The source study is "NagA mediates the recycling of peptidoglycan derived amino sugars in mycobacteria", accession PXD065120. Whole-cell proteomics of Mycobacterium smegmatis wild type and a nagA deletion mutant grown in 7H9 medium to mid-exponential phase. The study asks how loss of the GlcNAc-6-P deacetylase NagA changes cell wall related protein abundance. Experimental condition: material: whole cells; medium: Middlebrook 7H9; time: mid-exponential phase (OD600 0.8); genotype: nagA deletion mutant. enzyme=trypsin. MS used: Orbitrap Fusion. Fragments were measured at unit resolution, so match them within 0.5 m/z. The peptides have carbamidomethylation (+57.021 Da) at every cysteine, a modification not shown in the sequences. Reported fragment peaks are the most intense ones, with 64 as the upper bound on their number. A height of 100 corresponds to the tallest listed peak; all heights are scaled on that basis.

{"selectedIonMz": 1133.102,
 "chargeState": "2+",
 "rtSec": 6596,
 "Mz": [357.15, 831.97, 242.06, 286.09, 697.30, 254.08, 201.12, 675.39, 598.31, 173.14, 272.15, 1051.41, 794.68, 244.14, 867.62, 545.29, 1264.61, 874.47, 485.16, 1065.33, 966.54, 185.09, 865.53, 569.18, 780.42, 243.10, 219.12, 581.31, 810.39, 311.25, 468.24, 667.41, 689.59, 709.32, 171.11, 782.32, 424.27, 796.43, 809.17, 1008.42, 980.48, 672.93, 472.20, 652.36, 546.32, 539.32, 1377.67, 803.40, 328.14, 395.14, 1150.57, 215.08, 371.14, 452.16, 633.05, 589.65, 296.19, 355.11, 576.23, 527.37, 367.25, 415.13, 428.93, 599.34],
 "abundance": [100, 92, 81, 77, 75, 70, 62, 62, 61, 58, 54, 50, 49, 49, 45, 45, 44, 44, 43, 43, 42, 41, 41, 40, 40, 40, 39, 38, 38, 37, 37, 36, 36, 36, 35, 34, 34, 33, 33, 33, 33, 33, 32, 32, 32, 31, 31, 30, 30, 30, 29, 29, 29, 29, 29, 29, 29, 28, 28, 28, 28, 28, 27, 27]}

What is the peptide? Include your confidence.
1. AGIDQLVVSEHDILDGIALSIS (0.99)

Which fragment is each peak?
357.15 b4; 242.06 b3; 697.30 b7; 598.31 b6; 1264.61 b12; 485.16 b5; 219.12 y2; 796.43 b8; 1377.67 b13; 633.05 b12 2+; 599.34 b6 13C

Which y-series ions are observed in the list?
y2.